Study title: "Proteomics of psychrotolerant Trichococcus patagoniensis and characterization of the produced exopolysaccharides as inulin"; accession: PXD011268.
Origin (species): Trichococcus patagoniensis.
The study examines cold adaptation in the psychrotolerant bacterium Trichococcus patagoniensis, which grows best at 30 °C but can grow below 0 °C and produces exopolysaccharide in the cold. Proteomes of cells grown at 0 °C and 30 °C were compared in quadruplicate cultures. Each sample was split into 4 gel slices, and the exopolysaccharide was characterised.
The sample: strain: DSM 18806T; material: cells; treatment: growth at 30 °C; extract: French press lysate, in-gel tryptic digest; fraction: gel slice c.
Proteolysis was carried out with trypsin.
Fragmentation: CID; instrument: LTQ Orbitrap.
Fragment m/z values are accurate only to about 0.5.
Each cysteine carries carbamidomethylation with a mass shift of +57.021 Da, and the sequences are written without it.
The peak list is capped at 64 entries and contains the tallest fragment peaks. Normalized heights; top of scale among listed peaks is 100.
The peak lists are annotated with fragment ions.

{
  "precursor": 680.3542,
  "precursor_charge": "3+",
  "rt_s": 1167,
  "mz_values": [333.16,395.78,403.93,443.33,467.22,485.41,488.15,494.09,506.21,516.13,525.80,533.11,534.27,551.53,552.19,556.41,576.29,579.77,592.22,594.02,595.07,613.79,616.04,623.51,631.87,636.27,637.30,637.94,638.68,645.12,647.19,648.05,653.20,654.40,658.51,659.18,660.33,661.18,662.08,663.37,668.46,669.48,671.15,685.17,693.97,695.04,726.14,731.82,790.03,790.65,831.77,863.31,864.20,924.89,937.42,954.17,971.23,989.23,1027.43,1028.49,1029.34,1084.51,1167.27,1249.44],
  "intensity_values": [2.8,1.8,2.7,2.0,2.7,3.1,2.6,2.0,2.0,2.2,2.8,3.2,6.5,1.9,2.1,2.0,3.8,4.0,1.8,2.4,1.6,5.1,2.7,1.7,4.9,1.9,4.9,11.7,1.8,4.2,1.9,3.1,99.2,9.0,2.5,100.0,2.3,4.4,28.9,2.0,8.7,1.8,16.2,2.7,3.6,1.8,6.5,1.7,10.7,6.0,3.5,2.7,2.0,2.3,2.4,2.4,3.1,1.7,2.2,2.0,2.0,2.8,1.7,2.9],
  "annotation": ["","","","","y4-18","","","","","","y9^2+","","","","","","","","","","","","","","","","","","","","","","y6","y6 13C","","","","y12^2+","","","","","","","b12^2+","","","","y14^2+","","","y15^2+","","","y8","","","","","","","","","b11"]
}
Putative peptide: EALM[Oxidation]KESAIIM[Oxidation]HPAPVNR [0.99]
Elemental formula: C87H147N25O27S2
Calculated mass: 2038.0340 Da
Intensity explained: 32%
Backbone bonds with an ion: 7 of 17
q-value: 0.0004
From protein: Aspartate carbamoyltransferase (pyrB, A0A2T5IL26)
Protein's organism: Trichococcus patagoniensis